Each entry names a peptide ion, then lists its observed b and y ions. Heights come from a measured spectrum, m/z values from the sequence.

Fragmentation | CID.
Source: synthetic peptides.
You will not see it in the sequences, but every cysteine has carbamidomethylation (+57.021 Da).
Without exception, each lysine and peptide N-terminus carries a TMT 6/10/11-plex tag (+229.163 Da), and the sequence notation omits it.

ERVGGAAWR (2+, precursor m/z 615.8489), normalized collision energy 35
175.119 80 y1
280.651 10 y5^2
309.161 30 y6^2
336.206 20 b4^2
358.696 60 y7^2
359.213 699 b1
361.198 80 y2
364.716 30 b5^2
400.235 40 b6^2
432.235 50 y3
435.753 50 b7^2
436.746 380 y8^2
503.272 110 y4
515.314 310 b2
528.793 250 b8^2
560.294 180 y5
671.404 50 b4
716.384 230 y7
728.425 30 b5
799.462 50 b6
870.500 130 b7
872.485 999 y8
1056.579 440 b8

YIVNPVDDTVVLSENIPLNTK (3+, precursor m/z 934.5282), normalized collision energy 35
296.187 16 y3^2
376.276 49 y1
401.255 49 y5^2
457.797 49 y6^2
477.323 49 y2
506.318 16 b2
591.366 49 y3
605.386 33 b3
622.856 49 y9^2
704.450 16 y4
719.429 49 b4
778.466 16 y12^2
801.503 999 y5
816.482 49 b5
886.504 164 y14^2
914.587 82 y6
944.017 33 y15^2
1028.630 66 y7
1157.673 33 y8
1244.705 49 y9
1345.720 66 b10
1444.788 33 b11
1456.857 16 y11
1557.873 16 b12

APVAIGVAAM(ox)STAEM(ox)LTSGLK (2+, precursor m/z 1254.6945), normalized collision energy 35
376.276 500 y1
497.328 500 b3
546.381 500 y3
568.366 749 b4
633.413 500 y4
681.450 999 b5
734.461 500 y5
738.471 500 b6
837.540 999 b7
847.545 250 y6
908.577 749 b8
971.015 250 y17^2
979.614 749 b9
994.580 250 y7
1104.594 500 y20^2
1123.623 500 y8
1126.649 250 b10
1194.660 250 y9
1213.681 999 b11
1382.740 500 y11
1514.809 250 b14
1529.775 250 y12
1600.812 500 y13
1671.849 500 y14
1774.928 250 b16
1827.939 749 y16